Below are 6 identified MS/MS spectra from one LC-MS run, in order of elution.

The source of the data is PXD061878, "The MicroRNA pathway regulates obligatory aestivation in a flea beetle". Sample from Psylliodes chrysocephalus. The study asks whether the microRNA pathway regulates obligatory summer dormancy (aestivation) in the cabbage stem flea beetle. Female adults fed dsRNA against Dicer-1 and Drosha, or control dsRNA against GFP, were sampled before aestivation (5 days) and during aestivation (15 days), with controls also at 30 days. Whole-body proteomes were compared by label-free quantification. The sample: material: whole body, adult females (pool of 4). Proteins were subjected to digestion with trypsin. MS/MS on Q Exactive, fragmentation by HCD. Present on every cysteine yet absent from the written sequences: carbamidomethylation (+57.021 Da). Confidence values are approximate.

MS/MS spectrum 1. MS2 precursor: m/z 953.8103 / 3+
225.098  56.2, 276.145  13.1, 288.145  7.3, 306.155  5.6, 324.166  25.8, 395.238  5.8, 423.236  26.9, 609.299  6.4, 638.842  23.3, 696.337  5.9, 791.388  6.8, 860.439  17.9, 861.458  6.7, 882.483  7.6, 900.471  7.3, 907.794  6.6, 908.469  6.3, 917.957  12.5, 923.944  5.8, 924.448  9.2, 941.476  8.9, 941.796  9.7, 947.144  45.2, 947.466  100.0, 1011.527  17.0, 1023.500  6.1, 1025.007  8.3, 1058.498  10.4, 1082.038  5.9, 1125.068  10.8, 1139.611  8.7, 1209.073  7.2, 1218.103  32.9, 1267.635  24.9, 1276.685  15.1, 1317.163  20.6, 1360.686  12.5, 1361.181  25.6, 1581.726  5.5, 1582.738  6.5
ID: HSVVGESIVDDKAEDHKEQFTAFIR picked at isotope +2, 0.99
Assigned peaks: precursor-NH3^3+ (947.466), b2 (225.098), precursor-H2O^3+ (947.144), y21^2+ (1218.103), b4 (423.236), b3 (324.166), y24^2+ iso1 (1361.181), y22^2+ (1267.635), y10^2+ (638.842), y23^2+ (1317.163), y14^2+ (860.439), y8 (1011.527), y10 (1276.685), y24^2+ (1360.686), y15^2+ (917.957), y19^2+ (1125.068), b17^2+ iso1 (924.448), y9 (1139.611), y17^2+ (1025.007), y7 (882.483), y21-H2O^2+ (1209.073), b15^2+ (791.388), b15 iso1 (1582.738), b6 (609.299), b9 (908.469), b10 (1023.500), b7 (696.337), a4 (395.238), b17^2+ (923.944), b3-H2O (306.155), b15 (1581.726)

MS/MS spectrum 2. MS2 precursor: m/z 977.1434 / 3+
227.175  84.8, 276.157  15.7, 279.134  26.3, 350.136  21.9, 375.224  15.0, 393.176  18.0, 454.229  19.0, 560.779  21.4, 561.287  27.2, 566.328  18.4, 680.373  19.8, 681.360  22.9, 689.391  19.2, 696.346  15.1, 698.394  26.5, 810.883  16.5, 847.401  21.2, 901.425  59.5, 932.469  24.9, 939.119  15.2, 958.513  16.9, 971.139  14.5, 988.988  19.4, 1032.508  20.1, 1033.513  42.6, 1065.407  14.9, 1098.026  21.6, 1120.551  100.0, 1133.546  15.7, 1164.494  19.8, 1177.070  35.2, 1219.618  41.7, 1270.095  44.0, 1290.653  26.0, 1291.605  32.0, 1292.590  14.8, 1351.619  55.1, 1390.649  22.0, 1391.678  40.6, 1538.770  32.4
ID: LLYGESAMSHAMVFTAVSTNEKGEVEK picked at isotope +1, 0.99
Assigned peaks: y10 (1120.551), b2 (227.175), y25^3+ (901.425), y25^2+ (1351.619), y24^2+ (1270.095), y9 (1033.513), y11 (1219.618), y22^2+ (1177.070), y14 (1538.770), y5 (561.287), y12 (1290.653), y8 (932.469), b13 (1390.649), internal YGE (350.136), y20^2+ (1098.026), y10^2+ (560.779), b8-H2O (847.401), y19^2+ (1032.508), y18^2+ (988.988), b15-H2O^2+ (810.883), y2 (276.157), y21^2+ (1133.546), y26^3+ (939.119), y3 (375.224), precursor-NH3^3+ (971.139)

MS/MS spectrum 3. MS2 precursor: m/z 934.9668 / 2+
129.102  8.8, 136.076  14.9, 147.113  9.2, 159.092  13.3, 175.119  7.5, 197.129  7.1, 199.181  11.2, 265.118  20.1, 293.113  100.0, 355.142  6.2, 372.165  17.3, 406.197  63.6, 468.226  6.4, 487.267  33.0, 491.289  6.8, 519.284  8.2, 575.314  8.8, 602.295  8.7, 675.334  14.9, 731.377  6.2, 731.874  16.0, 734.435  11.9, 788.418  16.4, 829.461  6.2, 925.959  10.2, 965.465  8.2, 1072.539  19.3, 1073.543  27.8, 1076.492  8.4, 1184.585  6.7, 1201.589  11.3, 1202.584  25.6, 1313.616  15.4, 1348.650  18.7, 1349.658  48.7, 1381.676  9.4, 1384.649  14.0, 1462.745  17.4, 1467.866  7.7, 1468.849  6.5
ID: YEIIFEGADKVDGPWK picked at isotope +2, 0.99
Assigned peaks: b2 (293.113), b3 (406.197), y12 iso1 (1349.658), y4 (487.267), y10 iso1 (1073.543), y11 iso1 (1202.584), a2 (265.118), y10 (1072.539), y12 (1348.650), y13^2+ iso1 (731.874), Y immonium (136.076), W immonium (159.092), y11 (1201.589), y1 (147.113), y1-H2O (129.102), y5 (602.295), b4 (519.284), a4 (491.289), y7 (829.461), y13^2+ (731.377)

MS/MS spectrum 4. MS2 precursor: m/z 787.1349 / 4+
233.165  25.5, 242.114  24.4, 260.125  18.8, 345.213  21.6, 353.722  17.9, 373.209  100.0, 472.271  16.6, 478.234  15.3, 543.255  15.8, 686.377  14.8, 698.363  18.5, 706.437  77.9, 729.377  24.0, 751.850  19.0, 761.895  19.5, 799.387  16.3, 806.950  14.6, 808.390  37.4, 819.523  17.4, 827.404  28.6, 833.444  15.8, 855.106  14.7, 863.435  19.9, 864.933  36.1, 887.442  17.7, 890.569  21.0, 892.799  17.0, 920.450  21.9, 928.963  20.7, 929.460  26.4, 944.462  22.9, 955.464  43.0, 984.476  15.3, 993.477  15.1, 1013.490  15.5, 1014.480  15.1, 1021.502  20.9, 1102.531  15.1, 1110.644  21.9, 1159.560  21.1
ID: AGTFHALEQFGQQLLNSNHYASPEIQDK picked at isotope +2, 0.90
Assigned peaks: b9 (955.464), y14^2+ (808.390), y15^2+ (864.933), b8 (827.404), y16^2+ iso1 (929.460), y6 (729.377), y16-NH3^2+ (920.450), b11 (1159.560), y18^2+ (1021.502), y16^2+ (928.963), y13^2+ (751.850), b7 (698.363), y8 (887.442), y7-NH3 (799.387), b10-NH3^2+ (543.255), y17-NH3^2+ (984.476), b9^2+ (478.234), b10 (1102.531)

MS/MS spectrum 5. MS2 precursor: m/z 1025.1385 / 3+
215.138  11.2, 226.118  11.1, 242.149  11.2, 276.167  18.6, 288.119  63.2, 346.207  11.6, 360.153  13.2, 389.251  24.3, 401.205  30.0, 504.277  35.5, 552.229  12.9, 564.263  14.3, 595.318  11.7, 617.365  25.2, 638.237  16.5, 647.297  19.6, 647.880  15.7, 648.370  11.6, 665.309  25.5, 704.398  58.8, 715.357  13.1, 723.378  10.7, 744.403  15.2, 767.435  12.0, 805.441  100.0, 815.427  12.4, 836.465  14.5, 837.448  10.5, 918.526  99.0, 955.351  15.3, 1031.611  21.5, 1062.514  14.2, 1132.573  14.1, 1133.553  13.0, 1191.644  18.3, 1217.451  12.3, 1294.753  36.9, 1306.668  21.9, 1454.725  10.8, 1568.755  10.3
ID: SAEIYTPDFYDTTDFDCILTSLDLTR picked at isotope +1, 0.99
Assigned peaks: y7 (805.441), y8 (918.526), b3 (288.119), y6 (704.398), y4 (504.277), b4 (401.205), b6 (665.309), y5 (617.365), y3 (389.251), y11 (1306.668), y9 (1031.611), b6-H2O (647.297), y2 (276.167), y10 (1191.644), b5 (564.263), internal PDF (360.153), internal LT (215.138), y13 (1568.755)

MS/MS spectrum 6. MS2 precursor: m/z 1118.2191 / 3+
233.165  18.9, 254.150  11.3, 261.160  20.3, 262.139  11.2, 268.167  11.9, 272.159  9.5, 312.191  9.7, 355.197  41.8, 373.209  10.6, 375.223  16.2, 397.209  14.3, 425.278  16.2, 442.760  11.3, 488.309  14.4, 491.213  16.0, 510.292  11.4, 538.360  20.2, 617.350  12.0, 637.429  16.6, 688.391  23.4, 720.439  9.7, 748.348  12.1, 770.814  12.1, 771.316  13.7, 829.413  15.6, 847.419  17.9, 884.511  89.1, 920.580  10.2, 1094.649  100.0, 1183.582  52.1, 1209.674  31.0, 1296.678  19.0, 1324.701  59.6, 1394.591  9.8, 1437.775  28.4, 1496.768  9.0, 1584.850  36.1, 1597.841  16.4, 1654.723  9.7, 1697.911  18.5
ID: GLTTPDYVNMCQCLIFLDDPLPVAEILDK picked at isotope +2, 0.98
Assigned peaks: y10 (1094.649), y8 (884.511), y12 (1324.701), b4-H2O (355.197), y14 (1584.850), y11 (1209.674), y13 (1437.775), y6 (688.391), internal IF (261.160), internal IF-CO (233.165), y15 (1697.911), b8 (847.419), y3 (375.223), internal FLDD (491.213), b8-H2O (829.413), y4 (488.309), internal PVAE (397.209), b7 (748.348), y5 (617.350), internal PVA (268.167), internal PVAEI (510.292), y8^2+ (442.760), b3-H2O (254.150), y2 (262.139), b4 (373.209), b3 (272.159)